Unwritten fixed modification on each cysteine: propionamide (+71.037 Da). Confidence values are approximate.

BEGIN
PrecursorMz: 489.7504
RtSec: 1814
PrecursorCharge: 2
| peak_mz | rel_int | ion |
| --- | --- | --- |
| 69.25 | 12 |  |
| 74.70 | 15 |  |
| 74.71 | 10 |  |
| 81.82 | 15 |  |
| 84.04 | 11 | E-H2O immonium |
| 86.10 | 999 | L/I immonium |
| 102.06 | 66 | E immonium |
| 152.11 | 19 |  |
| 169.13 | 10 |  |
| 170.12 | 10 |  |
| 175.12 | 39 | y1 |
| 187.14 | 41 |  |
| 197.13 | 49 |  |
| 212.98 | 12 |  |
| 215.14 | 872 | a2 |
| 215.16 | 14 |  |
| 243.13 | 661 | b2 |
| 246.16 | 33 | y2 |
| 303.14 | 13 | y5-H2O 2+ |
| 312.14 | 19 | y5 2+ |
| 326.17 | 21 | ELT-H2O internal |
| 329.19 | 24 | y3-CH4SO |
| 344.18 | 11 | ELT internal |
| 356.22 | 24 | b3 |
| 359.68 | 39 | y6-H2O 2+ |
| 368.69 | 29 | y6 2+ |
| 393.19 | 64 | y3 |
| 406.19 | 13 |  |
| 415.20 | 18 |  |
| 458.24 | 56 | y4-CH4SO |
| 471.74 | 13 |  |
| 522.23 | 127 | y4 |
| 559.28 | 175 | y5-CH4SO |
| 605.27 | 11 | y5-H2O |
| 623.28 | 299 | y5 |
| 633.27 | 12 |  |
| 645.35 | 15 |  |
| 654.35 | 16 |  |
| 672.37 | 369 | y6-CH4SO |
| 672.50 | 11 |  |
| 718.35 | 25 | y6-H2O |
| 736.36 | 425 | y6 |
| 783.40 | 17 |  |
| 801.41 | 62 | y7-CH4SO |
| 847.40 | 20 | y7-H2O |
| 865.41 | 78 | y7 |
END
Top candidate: LELTEM(ox)AR (firm)
Modifications: oxidation on M6 | Formula: C40H71N11O15S | Theoretical neutral mass: 977.4852 Da | Mass error: +1.1 ppm | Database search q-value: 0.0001 | From protein: Calbindin (CALB1, P04467) | Location: 162-169

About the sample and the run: The sample was prepared from Bos taurus. Experimental condition: strain: German Holstein; material: kidney cortex and medulla; medium: total mixed ration, 15% crude protein. For digestion, trypsin was used. Which instrument? Q Exactive HF.